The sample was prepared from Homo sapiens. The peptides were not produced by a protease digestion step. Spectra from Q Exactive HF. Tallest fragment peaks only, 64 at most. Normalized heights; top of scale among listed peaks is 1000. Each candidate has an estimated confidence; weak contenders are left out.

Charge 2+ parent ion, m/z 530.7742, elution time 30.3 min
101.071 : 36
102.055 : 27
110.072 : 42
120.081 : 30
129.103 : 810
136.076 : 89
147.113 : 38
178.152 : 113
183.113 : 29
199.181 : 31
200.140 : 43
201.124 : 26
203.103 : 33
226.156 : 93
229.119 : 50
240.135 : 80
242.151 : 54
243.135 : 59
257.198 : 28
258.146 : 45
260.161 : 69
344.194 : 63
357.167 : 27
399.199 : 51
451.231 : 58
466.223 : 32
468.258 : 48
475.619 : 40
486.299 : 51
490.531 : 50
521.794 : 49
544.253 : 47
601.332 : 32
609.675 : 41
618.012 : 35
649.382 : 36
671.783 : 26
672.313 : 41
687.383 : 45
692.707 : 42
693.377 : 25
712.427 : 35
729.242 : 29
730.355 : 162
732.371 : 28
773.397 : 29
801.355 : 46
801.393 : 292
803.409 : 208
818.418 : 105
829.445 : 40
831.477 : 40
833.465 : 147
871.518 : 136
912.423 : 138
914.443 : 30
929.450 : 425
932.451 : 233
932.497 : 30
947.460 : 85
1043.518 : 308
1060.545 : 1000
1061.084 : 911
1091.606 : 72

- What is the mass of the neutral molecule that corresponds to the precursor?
  Evaluating 2 × (m/z − 1.00728) gives 1059.534 Da.

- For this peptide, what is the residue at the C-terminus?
  Leucine or isoleucine (L/I).

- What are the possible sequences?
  {"KEAYTHAQI": 0.99}

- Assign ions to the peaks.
  260.161: y2, 468.258: y4, 732.371: y6, 803.409: y7, 932.451: y8, 258.146: b2, 730.355: b6, 801.393: b7, 929.450: b8, 242.151: y2-H2O, 243.135: y2-NH3, 451.231: y4-NH3, 914.443: y8-H2O, 240.135: b2-H2O, 357.167: b6-NH3++, 912.423: b8-NH3, 773.397: a7, 1060.545: precursor, 101.071: immonium Q, 102.055: immonium E, 110.072: immonium H, 136.076: immonium Y

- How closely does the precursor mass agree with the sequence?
  The error is -1.0 ppm, given a calculated m/z of 530.7747.

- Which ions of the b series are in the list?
  b2, b6, b7 and b8.